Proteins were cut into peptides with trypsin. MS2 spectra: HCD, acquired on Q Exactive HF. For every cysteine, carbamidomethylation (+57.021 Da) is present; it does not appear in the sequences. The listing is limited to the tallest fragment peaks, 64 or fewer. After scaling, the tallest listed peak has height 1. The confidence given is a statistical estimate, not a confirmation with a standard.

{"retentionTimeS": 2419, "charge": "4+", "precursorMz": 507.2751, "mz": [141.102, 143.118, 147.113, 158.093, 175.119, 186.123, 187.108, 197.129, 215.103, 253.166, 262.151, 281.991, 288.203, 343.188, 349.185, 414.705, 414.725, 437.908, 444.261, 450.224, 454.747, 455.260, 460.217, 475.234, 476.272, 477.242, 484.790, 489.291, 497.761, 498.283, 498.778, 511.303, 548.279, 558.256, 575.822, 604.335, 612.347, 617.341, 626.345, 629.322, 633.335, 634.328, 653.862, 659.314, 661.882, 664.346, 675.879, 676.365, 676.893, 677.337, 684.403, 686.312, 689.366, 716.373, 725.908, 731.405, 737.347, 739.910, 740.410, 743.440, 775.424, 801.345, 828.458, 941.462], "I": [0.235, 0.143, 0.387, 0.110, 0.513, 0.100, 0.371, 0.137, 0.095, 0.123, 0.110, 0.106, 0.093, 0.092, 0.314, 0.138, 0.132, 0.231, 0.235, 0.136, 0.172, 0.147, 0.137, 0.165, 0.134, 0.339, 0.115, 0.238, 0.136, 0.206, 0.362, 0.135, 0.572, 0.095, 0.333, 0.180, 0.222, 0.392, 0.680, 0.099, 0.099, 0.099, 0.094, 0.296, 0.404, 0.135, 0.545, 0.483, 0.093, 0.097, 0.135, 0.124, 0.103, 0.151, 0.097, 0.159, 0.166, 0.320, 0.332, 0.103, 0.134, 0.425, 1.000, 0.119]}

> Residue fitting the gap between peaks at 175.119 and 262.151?
The gap is 87.032, which matches serine (S), residue mass 87.032.

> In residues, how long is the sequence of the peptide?
Peptide length = 18 residues.

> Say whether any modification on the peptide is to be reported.
No, there is none to report.

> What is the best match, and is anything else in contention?
LRPVSSRPQETVQAQSSR
Probability correct: 0.99
Other possibilities: n/a

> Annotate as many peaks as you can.
| m/z | ion |
|---|---|
| 175.119 | y1 |
| 262.151 | y2 |
| 349.185 | y3 |
| 477.242 | y4 |
| 548.279 | y5 |
| 511.303 | b9++ |
| 575.822 | b10++ |
| 626.345 | b11++ |
| 675.879 | b12++ |
| 739.910 | b13++ |
| 775.424 | b14++ |
| 158.093 | y1-NH3 |
| 460.217 | y4-NH3 |
| 659.314 | y6-NH3 |
| 253.166 | b2-NH3 |
| 617.341 | b11-H2O++ |
| 740.410 | b13++ isotope |

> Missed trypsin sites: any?
No site was missed.